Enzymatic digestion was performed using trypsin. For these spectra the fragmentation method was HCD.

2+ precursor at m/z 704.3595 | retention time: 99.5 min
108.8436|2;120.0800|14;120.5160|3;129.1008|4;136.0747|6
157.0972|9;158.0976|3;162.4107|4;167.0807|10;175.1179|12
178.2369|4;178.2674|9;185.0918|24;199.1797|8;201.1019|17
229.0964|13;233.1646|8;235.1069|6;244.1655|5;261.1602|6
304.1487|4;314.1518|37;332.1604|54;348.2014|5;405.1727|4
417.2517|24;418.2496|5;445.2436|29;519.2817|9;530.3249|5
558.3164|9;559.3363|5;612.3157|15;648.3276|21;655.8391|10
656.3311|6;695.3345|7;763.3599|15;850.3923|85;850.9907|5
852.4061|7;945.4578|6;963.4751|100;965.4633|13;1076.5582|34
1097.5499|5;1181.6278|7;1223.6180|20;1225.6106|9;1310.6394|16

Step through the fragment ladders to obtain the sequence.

At charge 2+, a precursor m/z of 704.3595 gives a neutral mass of 1406.704 Da.

Starting from water plus a proton (19.018), the y series reads from the C-terminus:
y1 175.1179: +156.1001 = R
y? 519.2817: +344.1638 = a gap (residues unknown)
y? 648.3276: +129.0459 = E
y? 763.3599: +115.0323 = D
y? 850.3923: +87.0324 = S
y? 963.4751: +113.0828 = L/I
y? 1076.5582: +113.0831 = L/I
y? 1223.6180: +147.0598 = F
y? 1310.6394: +87.0214 = S
Interval from the last y ion to the full peptide (MH+): 97.07 = P

b ladder, read from the N-terminal end, beginning with a proton (1.007):
b2 185.0918: +184.0845 = a gap, perhaps P + S
b3 332.1604: +147.0686 = F
b4 445.2436: +113.0832 = L/I

That gives PSFLLSDE{344.1638}R; these steps do not settle the rest. L = Leu or Ile.

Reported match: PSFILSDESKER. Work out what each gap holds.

SKE weighs 344.170, for the gap of 344.1638.
The peptide's calculated mass is 1406.704 Da.

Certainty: high, 99%
Fragment annotation:
- 175.1179: y_1
- 519.2817: y_4
- 648.3276: y_5
- 763.3599: y_6
- 850.3923: y_7
- 963.4751: y_8
- 1076.5582: y_9
- 1223.6180: y_10
- 612.3157: y_10^2
- 1310.6394: y_11
- 655.8391: y_11^2
- 185.0918: b_2
- 332.1604: b_3
- 445.2436: b_4
- 945.4578: y_8-H2O
- 167.0807: b_2-H2O
- 314.1518: b_3-H2O
- 157.0972: a_2
- 417.2517: a_4
- 233.1646: int FI-CO
- 235.1069: int SF
- 261.1602: int FI
- 120.0800: imm(F)